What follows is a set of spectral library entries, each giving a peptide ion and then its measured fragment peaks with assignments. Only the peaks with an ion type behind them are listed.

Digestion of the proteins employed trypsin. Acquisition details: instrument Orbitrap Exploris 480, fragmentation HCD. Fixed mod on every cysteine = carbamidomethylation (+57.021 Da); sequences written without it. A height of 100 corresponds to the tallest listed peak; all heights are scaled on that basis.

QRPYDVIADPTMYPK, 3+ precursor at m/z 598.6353
104.05 Th, 3 "immonium M";
129.10 Th, 11 "y_1-H2O";
136.08 Th, 4 "immonium Y";
147.11 Th, 6 "y_1";
157.13 Th, 5 "internal-IA-CO";
159.08 Th, 3 "internal-AD-CO";
171.11 Th, 3 "internal-PT-CO";
181.10 Th, 2 "internal-PT-H2O";
185.13 Th, 4 "internal-IA";
187.07 Th, 3 "internal-AD";
199.11 Th, 4 "internal-PT";
226.15 Th, 3 "y_2-H2O";
244.17 Th, 22 "y_2";
268.14 Th, 3 "b_2-NH3";
285.17 Th, 3 "b_2";
300.16 Th, 4 "internal-IAD";
312.14 Th, 3 "internal-PTM-H2O";
314.13 Th, 3 "internal-DPT";
321.65 Th, 4 "b_5-H2O^2";
330.15 Th, 6 "internal-PTM";
330.66 Th, 10 "b_5^2";
368.69 Th, 21 "y_6^2";
380.19 Th, 10 "b_6^2";
407.23 Th, 12 "y_3";
436.73 Th, 5 "b_7^2";
445.18 Th, 3 "internal-DPTM";
493.21 Th, 5 "internal-PTMY";
538.27 Th, 5 "y_4";
639.32 Th, 7 "y_5";
643.28 Th, 5 "b_5-NH3";
660.31 Th, 71 "b_5";
718.36 Th, 3 "y_6-H2O";
736.37 Th, 52 "y_6";
741.37 Th, 3 "b_6-H2O";
742.35 Th, 7 "b_6-NH3";
759.38 Th, 100 "b_6";
851.40 Th, 19 "y_7";
872.46 Th, 16 "b_7";
922.43 Th, 34 "y_8";
943.50 Th, 4 "b_8";
1035.52 Th, 5 "y_9";
1058.53 Th, 8 "b_9"
Certainty: 99%

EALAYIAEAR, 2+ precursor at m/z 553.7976
102.06 Th, 12 "a_1";
136.08 Th, 32 "immonium Y";
157.13 Th, 12 "internal-AL-CO";
173.09 Th, 33 "a_2";
175.12 Th, 16 "y_1";
183.08 Th, 16 "b_2-H2O";
185.13 Th, 11 "internal-AL";
201.09 Th, 60 "b_2";
207.11 Th, 8 "internal-AY-CO";
235.11 Th, 7 "internal-AY";
246.16 Th, 25 "y_2";
249.16 Th, 12 "internal-YI-CO";
277.15 Th, 5 "internal-YI";
296.16 Th, 37 "b_3-H2O";
314.17 Th, 24 "b_3";
348.19 Th, 6 "internal-LAY";
367.20 Th, 25 "b_4-H2O";
375.20 Th, 9 "y_3";
385.21 Th, 8 "b_4";
446.24 Th, 54 "y_4";
530.26 Th, 7 "b_5-H2O";
559.32 Th, 70 "y_5";
722.38 Th, 100 "y_6";
793.42 Th, 82 "y_7";
906.50 Th, 28 "y_8"
Certainty: 99%

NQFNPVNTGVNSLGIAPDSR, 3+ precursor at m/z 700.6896
120.08 Th, 25 "immonium F";
175.12 Th, 19 "y_1";
226.08 Th, 10 "b_2-NH3";
243.11 Th, 29 "b_2";
262.15 Th, 27 "y_2";
474.23 Th, 27 "y_4";
504.21 Th, 13 "b_4";
545.27 Th, 40 "y_5";
658.35 Th, 16 "y_6";
692.34 Th, 9 "y_14-NH3^2";
715.37 Th, 100 "y_7";
828.46 Th, 18 "y_8";
915.48 Th, 11 "y_9";
1029.53 Th, 18 "y_10"
Certainty: 99%

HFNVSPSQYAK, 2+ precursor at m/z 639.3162
101.07 Th, 8 "immonium Q";
110.07 Th, 100 "immonium H";
120.08 Th, 12 "immonium F";
129.10 Th, 24 "y_1-H2O";
130.09 Th, 9 "y_1-NH3";
136.08 Th, 23 "immonium Y";
147.11 Th, 22 "y_1";
200.14 Th, 5 "y_2-H2O";
201.12 Th, 8 "y_2-NH3";
218.15 Th, 15 "y_2";
257.14 Th, 38 "a_2";
272.12 Th, 8 "internal-SPS";
285.13 Th, 49 "b_2";
313.15 Th, 5 "internal-PSQ";
381.17 Th, 10 "b_3-H2O";
399.18 Th, 7 "b_3";
470.25 Th, 5 "a_4";
498.25 Th, 10 "b_4";
567.27 Th, 5 "b_5-H2O";
585.28 Th, 15 "b_5";
630.31 Th, 11 "p-H2O^2";
630.81 Th, 14 "p-H2O^2+i";
693.36 Th, 23 "y_6";
780.39 Th, 25 "y_7";
897.42 Th, 18 "b_8";
976.48 Th, 5 "y_9-NH3";
993.50 Th, 48 "y_9";
1060.48 Th, 7 "b_9";
1131.52 Th, 6 "b_10";
1140.57 Th, 30 "y_10"
Certainty: 99%